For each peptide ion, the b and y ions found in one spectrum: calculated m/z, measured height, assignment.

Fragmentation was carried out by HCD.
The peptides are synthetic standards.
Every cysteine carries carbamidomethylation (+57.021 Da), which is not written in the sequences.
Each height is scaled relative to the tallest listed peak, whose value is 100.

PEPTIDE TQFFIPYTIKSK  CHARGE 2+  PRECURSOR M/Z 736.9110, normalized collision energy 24
mass=147.113;height=4.00 [y1+]
mass=230.114;height=66.99 [b2+]
mass=234.145;height=4.00 [y2+]
mass=362.240;height=6.00 [y3+]
mass=377.182;height=30.00 [b3+]
mass=418.747;height=1.00 [y7++]
mass=475.324;height=2.00 [y4+]
mass=524.250;height=24.00 [b4+]
mass=576.372;height=2.00 [y5+]
mass=622.358;height=11.00 [y10++]
mass=637.334;height=14.00 [b5+]
mass=686.387;height=3.00 [y11++]
mass=734.387;height=1.00 [b6+]
mass=739.435;height=3.00 [y6+]
mass=836.488;height=100.00 [y7+]
mass=949.572;height=22.00 [y8+]
mass=998.498;height=1.00 [b8+]
mass=1096.640;height=31.01 [y9+]
mass=1243.708;height=52.98 [y10+]

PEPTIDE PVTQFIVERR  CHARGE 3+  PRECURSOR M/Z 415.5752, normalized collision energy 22
mass=166.114;height=4.00 [y2++]
mass=175.119;height=1.00 [y1+]
mass=197.128;height=10.00 [b2+]
mass=331.220;height=2.00 [y2+]
mass=410.245;height=6.00 [y6++]
mass=474.275;height=4.00 [y7++]
mass=524.799;height=100.00 [y8++]
mass=573.303;height=1.00 [b5+]
mass=574.333;height=38.99 [y9++]

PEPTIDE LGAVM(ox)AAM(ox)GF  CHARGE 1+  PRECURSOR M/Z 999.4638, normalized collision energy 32
mass=166.086;height=13.98 [y1+]
mass=171.113;height=27.95 [b2+]
mass=242.150;height=82.81 [b3+]
mass=341.218;height=48.39 [b4+]
mass=370.143;height=100.00 [y3+]
mass=441.180;height=39.79 [y4+]
mass=488.254;height=52.69 [b5+]
mass=512.217;height=32.25 [y5+]
mass=559.291;height=77.44 [b6+]
mass=630.328;height=89.26 [b7+]
mass=659.253;height=47.31 [y6+]
mass=758.321;height=9.68 [y7+]
mass=777.363;height=23.66 [b8+]
mass=834.385;height=8.60 [b9+]

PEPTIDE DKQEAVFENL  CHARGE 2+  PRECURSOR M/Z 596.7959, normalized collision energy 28
mass=132.102;height=23.00 [y1+]
mass=244.129;height=11.00 [b2+]
mass=246.145;height=74.02 [y2+]
mass=372.188;height=10.00 [b3+]
mass=375.187;height=11.00 [y3+]
mass=409.706;height=3.00 [b7++]
mass=474.227;height=6.00 [b8++]
mass=501.230;height=18.01 [b4+]
mass=522.256;height=29.00 [y4+]
mass=531.249;height=1.00 [b9++]
mass=572.267;height=29.00 [b5+]
mass=621.324;height=4.00 [y5+]
mass=671.336;height=100.00 [b6+]
mass=692.361;height=1.00 [y6+]
mass=818.404;height=36.01 [b7+]
mass=947.447;height=34.01 [b8+]
mass=1061.490;height=13.00 [b9+]

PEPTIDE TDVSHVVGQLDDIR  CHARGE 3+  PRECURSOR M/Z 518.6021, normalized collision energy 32
mass=175.119;height=11.00 [y1+]
mass=217.082;height=27.00 [b2+]
mass=270.624;height=4.00 [b5++]
mass=288.203;height=100.00 [y2+]
mass=320.158;height=5.00 [b6++]
mass=369.693;height=2.00 [b7++]
mass=403.230;height=17.00 [y3+]
mass=462.233;height=2.00 [b9++]
mass=518.257;height=42.99 [y4+]
mass=540.241;height=18.99 [b5+]
mass=576.312;height=8.00 [y10++]
mass=619.828;height=8.00 [y11++]
mass=631.341;height=35.01 [y5+]
mass=639.310;height=22.00 [b6+]
mass=669.362;height=5.00 [y12++]
mass=726.876;height=7.00 [y13++]
mass=738.378;height=10.00 [b7+]
mass=759.400;height=5.00 [y6+]
mass=795.400;height=9.00 [b8+]
mass=816.421;height=35.01 [y7+]
mass=915.489;height=32.01 [y8+]
mass=923.458;height=11.00 [b9+]
mass=1014.558;height=12.00 [y9+]